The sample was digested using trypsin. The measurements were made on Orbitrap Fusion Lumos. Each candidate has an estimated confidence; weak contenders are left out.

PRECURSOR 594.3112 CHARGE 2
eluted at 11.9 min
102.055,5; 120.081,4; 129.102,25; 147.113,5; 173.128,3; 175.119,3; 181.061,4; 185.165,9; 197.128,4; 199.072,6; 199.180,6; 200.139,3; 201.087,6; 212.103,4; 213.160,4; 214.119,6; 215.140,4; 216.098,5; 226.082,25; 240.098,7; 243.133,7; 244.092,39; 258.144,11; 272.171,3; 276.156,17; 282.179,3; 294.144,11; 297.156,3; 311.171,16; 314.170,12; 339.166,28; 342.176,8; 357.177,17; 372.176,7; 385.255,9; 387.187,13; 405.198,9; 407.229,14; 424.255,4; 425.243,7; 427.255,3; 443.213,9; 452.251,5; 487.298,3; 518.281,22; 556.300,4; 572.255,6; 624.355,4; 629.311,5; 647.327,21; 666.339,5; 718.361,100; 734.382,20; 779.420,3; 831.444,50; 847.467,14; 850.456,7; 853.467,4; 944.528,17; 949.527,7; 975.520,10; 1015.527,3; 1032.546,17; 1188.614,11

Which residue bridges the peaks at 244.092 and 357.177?
Observed difference: 113.085. Matching residue: leucine or isoleucine (L/I). Residue mass: 113.084.

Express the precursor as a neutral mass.
The neutral mass is 1186.608 Da, from (m/z − 1.00728) × 2.

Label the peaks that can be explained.
y1 147.113, y2 276.156, y3 405.198, y4 518.281, y5 647.327, y6 718.361, y7 831.444, y8 944.528, b2 244.092, b3 357.177, y1-H2O 129.102, y2-H2O 258.144, y3-H2O 387.187, y5-H2O 629.311, b2-H2O 226.082, b3-H2O 339.166, b4-H2O 452.251, a1 102.055, a2 216.098, internal-AE 201.087, internal-EL-CO 215.140, internal-EL 243.133, internal-IAE 314.170, internal-ELE 372.176, internal-LIAE 427.255, internal-AELE 443.213

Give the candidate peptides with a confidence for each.
ENLIAELEEK (0.99)

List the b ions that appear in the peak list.
b2 and b3.